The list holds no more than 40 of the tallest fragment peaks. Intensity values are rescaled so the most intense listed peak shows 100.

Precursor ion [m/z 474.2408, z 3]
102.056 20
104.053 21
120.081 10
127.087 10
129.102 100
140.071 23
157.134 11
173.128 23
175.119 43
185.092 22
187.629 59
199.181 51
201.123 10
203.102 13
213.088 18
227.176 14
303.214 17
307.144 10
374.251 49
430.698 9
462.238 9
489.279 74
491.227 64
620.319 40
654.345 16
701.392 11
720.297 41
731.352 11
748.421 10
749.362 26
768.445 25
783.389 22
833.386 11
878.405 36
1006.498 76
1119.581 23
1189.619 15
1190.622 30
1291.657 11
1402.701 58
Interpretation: ETALKEEMDAKR [0.99]
Modified residues: none
Molecular formula: C58H101N17O22S
Calculated monoisotopic mass: 1419.7028 Da
Explained intensity: 53%
Bond coverage: 10 of 11
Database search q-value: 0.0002
Residues whose order the peaks leave open: E1-T2
Assigned peaks: {"y_1": 175.119, "y_2": 303.214, "y_3": 374.251, "y_3^2": 187.629, "y_4": 489.279, "y_5": 620.319, "y_6": 749.362, "y_7": 878.405, "y_8": 1006.498, "y_9": 1119.581, "y_10": 1190.622, "y_6-H2O": 731.352, "y_7-H2O^2": 430.698, "b_2-H2O": 213.088, "b_6-H2O": 654.345, "b_7-H2O": 783.389, "a_1": 102.056, "a_2": 203.102, "immonium M": 104.053}

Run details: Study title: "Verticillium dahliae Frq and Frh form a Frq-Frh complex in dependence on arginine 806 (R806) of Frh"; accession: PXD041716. The analysed material came from Verticillium dahliae JR2. Conditions of this sample: strain: JR2; material: mycelium; medium: simulated xylem medium; time: 2 days; extract: GFP pull-down eluate. enzyme=trypsin. Data were collected on Q Exactive HF. Charge deconvolution was applied to those fragments whose charge was readable.